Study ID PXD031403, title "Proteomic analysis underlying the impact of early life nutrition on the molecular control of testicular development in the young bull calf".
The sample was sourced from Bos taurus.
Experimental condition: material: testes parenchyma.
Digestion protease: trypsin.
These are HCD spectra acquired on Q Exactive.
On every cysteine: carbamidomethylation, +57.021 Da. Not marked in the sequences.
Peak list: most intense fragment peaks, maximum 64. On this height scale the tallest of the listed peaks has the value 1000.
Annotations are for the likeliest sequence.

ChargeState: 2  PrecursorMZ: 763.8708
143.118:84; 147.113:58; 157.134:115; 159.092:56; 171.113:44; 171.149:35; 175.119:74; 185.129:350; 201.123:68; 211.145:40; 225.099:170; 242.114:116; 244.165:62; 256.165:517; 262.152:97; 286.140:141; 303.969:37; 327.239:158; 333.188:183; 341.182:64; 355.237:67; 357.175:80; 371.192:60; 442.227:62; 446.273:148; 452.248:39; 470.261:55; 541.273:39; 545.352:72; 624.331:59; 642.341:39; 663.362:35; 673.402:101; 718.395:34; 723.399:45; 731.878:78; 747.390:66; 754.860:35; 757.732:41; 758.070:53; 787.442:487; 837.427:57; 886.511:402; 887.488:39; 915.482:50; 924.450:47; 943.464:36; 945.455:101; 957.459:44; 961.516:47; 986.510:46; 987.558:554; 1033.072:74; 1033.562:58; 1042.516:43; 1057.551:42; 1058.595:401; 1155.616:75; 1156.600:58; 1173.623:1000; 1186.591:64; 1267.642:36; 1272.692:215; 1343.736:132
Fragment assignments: 175.12 y1 | 924.45 y7 | 754.86 precursor-H2O^2+
Matches:
1) TMEQLENVYFPR (weak)
2) GSEPHMRTRNQGR isolated at M+1 (very weak)
The evidence is split between these peptides.
Measured neutral mass: 1525.727 Da
Another precursor seems to contribute: LAAVDATVNQVLASR (2+), giving 185.13 b2 | 256.17 b3 | 262.15 y2 | 333.19 y3 | 446.27 y4 | 470.26 b5 | 642.34 b7 | 673.40 y6 | 787.44 y7 | 886.51 y8 | 987.56 y9 | 1058.60 y10 | 1173.62 y11 | 1272.69 y12 | 1343.74 y13